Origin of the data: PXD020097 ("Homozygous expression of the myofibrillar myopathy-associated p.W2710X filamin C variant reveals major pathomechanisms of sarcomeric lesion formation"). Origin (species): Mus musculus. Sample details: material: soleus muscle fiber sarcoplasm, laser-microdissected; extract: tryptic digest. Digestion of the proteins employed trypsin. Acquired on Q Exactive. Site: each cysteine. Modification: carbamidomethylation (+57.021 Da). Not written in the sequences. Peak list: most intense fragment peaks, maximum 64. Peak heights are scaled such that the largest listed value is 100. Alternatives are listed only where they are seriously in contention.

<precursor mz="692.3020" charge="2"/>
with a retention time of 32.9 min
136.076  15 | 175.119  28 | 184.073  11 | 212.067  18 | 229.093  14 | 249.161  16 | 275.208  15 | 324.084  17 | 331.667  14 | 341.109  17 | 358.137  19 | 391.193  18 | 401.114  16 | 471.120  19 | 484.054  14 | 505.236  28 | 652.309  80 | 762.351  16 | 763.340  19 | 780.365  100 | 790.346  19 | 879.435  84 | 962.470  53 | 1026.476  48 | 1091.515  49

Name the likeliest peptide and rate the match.
NNEM[+15.9949]VQFNTDR, probability 99%

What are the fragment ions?
y1 = 175.119, b2-NH3 = 212.067, b2 = 229.093, b3-NH3 = 341.109, b3 = 358.137, y3 = 391.193, y4 = 505.236, y5 = 652.309, y6-H2O = 762.351, y6-NH3 = 763.340, y6 = 780.365, y7 = 879.435, y8-CH4SO = 962.470, y8 = 1026.476, y9-CH4SO = 1091.515